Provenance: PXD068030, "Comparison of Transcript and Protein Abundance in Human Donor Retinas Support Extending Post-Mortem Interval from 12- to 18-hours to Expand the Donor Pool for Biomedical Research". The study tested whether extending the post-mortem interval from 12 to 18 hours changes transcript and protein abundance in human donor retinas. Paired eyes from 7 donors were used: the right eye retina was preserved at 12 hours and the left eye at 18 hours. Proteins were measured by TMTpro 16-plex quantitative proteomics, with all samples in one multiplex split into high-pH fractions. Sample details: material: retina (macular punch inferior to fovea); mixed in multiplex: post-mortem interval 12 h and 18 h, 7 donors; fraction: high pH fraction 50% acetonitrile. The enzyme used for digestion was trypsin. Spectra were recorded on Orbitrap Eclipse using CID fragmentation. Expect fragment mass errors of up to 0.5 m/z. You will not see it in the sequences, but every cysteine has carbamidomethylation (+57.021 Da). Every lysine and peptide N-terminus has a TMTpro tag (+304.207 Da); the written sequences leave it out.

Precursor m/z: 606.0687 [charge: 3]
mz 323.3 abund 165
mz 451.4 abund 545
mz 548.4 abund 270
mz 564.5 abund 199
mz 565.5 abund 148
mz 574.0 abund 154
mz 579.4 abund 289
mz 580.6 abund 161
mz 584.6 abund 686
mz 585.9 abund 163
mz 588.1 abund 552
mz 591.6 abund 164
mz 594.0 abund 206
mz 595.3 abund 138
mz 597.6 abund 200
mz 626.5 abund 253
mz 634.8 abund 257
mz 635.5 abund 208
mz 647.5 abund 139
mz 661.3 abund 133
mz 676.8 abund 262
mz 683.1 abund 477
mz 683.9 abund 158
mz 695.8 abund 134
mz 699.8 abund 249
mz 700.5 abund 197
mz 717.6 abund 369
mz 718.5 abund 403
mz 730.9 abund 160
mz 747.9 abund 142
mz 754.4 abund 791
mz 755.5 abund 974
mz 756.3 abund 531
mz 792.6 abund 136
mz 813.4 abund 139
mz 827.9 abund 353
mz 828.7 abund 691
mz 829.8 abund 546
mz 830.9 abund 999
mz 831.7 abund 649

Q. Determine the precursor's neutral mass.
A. Neutral mass = 3 × (m/z − 1.00728) = 1815.184 Da.

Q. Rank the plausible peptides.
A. LFGLTKPK, probability 95%

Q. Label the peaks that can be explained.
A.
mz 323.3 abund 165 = ?
mz 451.4 abund 545 = y1
mz 548.4 abund 270 = y2
mz 564.5 abund 199 = ?
mz 565.5 abund 148 = ?
mz 574.0 abund 154 = ?
mz 579.4 abund 289 = ?
mz 580.6 abund 161 = ?
mz 584.6 abund 686 = ?
mz 585.9 abund 163 = ?
mz 588.1 abund 552 = ?
mz 591.6 abund 164 = ?
mz 594.0 abund 206 = ?
mz 595.3 abund 138 = ?
mz 597.6 abund 200 = ?
mz 626.5 abund 253 = ?
mz 634.8 abund 257 = b6++
mz 635.5 abund 208 = ?
mz 647.5 abund 139 = ?
mz 661.3 abund 133 = ?
mz 676.8 abund 262 = ?
mz 683.1 abund 477 = ?
mz 683.9 abund 158 = ?
mz 695.8 abund 134 = ?
mz 699.8 abund 249 = y7++
mz 700.5 abund 197 = ?
mz 717.6 abund 369 = ?
mz 718.5 abund 403 = ?
mz 730.9 abund 160 = ?
mz 747.9 abund 142 = ?
mz 754.4 abund 791 = ?
mz 755.5 abund 974 = ?
mz 756.3 abund 531 = ?
mz 792.6 abund 136 = ?
mz 813.4 abund 139 = ?
mz 827.9 abund 353 = ?
mz 828.7 abund 691 = ?
mz 829.8 abund 546 = ?
mz 830.9 abund 999 = ?
mz 831.7 abund 649 = ?

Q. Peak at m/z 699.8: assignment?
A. The ion y7++ accounts for m/z 699.8: the last 7 residues (FGLTKPK), charge 2+.

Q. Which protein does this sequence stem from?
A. A-kinase anchor protein 13 (AKAP13, Q12802), residues 2773 to 2780.

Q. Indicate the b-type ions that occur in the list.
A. b6.

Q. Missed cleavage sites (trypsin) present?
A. None present.